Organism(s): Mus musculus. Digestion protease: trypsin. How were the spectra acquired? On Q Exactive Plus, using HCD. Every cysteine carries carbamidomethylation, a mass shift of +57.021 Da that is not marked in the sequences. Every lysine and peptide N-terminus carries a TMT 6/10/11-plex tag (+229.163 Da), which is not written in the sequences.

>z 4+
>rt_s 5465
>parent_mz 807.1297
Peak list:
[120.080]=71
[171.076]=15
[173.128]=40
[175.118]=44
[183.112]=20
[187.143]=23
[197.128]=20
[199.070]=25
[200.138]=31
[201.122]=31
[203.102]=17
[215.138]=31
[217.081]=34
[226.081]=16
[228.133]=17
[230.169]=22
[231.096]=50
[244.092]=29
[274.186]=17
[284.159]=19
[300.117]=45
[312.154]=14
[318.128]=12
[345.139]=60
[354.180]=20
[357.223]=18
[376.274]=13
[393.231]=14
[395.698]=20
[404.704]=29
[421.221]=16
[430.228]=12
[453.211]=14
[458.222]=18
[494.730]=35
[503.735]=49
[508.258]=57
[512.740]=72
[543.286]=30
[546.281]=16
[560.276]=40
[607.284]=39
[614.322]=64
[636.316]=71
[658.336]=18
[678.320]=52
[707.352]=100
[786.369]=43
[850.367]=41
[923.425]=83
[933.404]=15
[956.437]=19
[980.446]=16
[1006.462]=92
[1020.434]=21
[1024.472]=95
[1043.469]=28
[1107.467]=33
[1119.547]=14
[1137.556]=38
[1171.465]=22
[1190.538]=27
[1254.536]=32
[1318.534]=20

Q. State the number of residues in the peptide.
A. 27 residues.

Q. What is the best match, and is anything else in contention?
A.
1. YDQATDTILTVTENIFSSM[+15.9949]GDAGEM[+15.9949]VR (0.99)

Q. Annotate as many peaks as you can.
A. y1 at 175.118, y2 at 274.186, y3 at 421.221, y5 at 607.284, y6 at 678.320, y8 at 850.367, y11 at 1171.465, y12 at 1318.534, b1 at 393.231, b2 at 508.258, b3 at 636.316, b4 at 707.352, b6 at 923.425, b7 at 1024.472, b8 at 1137.556, y3-CH4SO at 357.223, y5-CH4SO at 543.286, y6-CH4SO at 614.322, y8-CH4SO at 786.369, y9-CH4SO at 933.404, y10-CH4SO at 1020.434, y11-CH4SO at 1107.467, y12-CH4SO at 1254.536, b7-H2O at 1006.462, b8-H2O at 1119.547, int(TV-CO) at 173.128, int(TV-H2O) at 183.112, int(TI-CO) at 187.143, int(TI-H2O) at 197.128, int(TD-H2O) at 199.070, int(NI-CO) at 200.138, int(TV) at 201.122, int(TE-CO) at 203.102, int(TI) at 215.138, int(TD) at 217.081, int(NI) at 228.133, int(TE) at 231.096, int(DQ) at 244.092, int(TDT-H2O) at 300.117, int(TDT) at 318.128, int(TEN) at 345.139, int(TENI) at 458.222, imm(F) at 120.080, whole tag at 230.169

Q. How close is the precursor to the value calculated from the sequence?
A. The calculated m/z equals 807.1337; accordingly, the error equals -4.9 ppm.